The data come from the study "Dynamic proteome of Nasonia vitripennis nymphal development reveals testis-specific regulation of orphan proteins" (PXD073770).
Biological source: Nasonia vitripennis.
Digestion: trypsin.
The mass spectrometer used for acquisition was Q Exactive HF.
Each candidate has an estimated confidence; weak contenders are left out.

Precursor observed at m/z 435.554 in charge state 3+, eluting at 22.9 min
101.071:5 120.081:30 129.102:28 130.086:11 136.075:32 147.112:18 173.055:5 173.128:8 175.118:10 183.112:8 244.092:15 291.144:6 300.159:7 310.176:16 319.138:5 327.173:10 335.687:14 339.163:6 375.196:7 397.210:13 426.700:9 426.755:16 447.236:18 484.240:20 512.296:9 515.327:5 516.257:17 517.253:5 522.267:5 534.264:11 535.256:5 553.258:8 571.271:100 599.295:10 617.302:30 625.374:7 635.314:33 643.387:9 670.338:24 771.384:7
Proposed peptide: KGGGFSTVSSSYK (confident)
Mods: none
Formula: C57H89N15O20
Calculated mass: 1303.6408 Da
Intensity explained: 70%
Cleavages seen: 8 of 12
Order not shown by the fragments: K1-F5
Interpreted peaks: 120.081 immonium F; 129.102 y1-H2O; 130.086 y1-NH3; 136.075 immonium Y; 147.112 y1; 310.176 y2; 319.138 GGGF internal; 397.210 y3; 447.236 b5; 484.240 y4; 516.257 b6-H2O; 534.264 b6; 553.258 y5-H2O; 571.271 y5; 617.302 b7-H2O; 635.314 b7; 670.338 y6; 771.384 y7